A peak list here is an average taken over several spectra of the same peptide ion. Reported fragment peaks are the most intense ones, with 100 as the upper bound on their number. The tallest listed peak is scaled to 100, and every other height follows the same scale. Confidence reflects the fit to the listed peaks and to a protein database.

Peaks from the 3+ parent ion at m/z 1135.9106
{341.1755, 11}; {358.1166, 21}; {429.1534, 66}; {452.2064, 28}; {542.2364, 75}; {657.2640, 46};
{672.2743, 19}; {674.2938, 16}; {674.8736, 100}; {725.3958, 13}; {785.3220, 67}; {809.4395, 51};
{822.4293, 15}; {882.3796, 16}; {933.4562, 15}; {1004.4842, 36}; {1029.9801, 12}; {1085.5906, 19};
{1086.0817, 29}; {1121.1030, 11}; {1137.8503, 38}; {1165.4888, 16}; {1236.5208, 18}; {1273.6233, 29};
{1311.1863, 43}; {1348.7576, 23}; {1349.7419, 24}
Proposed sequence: [+42.0106]-ADEALDQPPDAAPSPSLAPATPPAPATSSPAALLR
Match probability: 0.90
PTMs: acetylation on the N-terminus
Chemical formula: C149H237N39O52
Theoretical neutral mass: 3404.7100 Da
Cleavages seen: 11 of 34
Matched peaks: y14(2+) (674.8736), b5 (542.2364), b7 (785.3220), b4 (429.1534), y17(2+) (809.4395), b6 (657.2640), y28(2+) (1311.1863), y23(2+) isotope (1086.0817), int. PPDAA (452.2064), y14 isotope (1349.7419), y14 (1348.7576), b3 (358.1166), y23(2+) (1085.5906), b12 (1236.5208), b11 (1165.4888), b8 (882.3796), y15(2+) (725.3958), y24(2+) (1121.1030), int. APAT (341.1755)

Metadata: The material is from Zea mays. Fragmentation: CID.